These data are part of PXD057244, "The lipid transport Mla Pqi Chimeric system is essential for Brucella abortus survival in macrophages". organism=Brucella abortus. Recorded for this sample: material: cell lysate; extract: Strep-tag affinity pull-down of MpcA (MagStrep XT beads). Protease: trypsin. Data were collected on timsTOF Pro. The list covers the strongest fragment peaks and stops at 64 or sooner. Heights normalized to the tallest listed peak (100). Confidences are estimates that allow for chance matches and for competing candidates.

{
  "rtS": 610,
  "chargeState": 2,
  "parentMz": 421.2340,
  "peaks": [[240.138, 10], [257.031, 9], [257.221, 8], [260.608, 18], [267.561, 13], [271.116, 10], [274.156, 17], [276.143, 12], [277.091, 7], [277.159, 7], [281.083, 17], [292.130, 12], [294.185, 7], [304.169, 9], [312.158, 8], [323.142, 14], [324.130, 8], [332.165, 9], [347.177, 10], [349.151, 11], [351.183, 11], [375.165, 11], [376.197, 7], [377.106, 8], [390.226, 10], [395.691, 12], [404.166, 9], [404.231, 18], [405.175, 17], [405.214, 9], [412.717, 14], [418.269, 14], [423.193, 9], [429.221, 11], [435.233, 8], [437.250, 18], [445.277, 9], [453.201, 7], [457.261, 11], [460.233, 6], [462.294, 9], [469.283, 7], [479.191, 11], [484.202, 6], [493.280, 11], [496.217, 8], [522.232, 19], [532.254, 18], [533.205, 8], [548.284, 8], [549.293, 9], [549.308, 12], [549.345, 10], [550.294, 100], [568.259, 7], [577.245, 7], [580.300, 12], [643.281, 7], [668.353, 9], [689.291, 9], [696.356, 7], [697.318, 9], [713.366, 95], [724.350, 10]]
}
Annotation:
* 274.156 = b2-H2O
* 277.159 = y2-NH3
* 292.130 = int YGA
* 294.185 = y2
* 332.165 = b3-NH3
* 404.231 = y3-H2O
* 405.214 = y3-NH3
* 412.717 = prec-NH3++
* 493.280 = y4
* 548.284 = b5
* 550.294 = y5
* 713.366 = y6
Rank 1: KYGAQFK 98%
PTMs: none | Molecular formula: C40H60N10O10 | Calculated mass: 840.4494 Da | Mass error: +4.8 ppm | Explained intensity: 36% | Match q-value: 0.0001 | Source protein: enoyl-CoA hydratase (fadB, Q578S1) | Position in protein: 702-708 | Residues the ladder does not order: A4-Q5, F6-K7